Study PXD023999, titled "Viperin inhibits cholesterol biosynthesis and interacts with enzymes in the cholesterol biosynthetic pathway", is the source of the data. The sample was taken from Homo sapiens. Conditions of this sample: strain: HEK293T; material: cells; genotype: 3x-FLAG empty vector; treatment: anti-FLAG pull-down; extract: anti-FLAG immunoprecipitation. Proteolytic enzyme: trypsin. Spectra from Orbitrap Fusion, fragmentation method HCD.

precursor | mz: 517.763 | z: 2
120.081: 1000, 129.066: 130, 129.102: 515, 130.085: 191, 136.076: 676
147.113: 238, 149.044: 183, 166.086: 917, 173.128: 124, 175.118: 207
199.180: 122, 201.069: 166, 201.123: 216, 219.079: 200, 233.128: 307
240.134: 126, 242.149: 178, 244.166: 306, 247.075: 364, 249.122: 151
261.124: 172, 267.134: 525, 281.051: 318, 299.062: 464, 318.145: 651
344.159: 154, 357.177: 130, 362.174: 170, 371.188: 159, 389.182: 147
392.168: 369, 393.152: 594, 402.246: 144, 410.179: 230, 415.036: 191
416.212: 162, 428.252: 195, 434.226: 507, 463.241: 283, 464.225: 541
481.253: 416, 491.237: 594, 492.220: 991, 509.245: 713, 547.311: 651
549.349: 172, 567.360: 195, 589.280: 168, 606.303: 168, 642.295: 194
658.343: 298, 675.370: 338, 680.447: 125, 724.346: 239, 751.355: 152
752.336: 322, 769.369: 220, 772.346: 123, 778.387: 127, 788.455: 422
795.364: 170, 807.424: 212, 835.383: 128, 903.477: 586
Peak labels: 147.113 [y1] | 434.226 [y4] | 547.311 [y5] | 675.370 [y6] | 788.455 [y7] | 903.477 [y8] | 247.075 [b2] | 129.102 [y1-H2O] | 130.085 [y1-NH3] | 416.212 [y4-H2O] | 658.343 [y6-NH3] | 219.079 [a2] | 509.245 [prec-NH3 2+] | 357.177 [int. DLQ]
Proposed peptides:
  MDLQIGTEK: secure
Modifications: none
Chemical formula: C43H75N11O16S
Monoisotopic mass: 1033.5114 Da
Explained intensity: 26%
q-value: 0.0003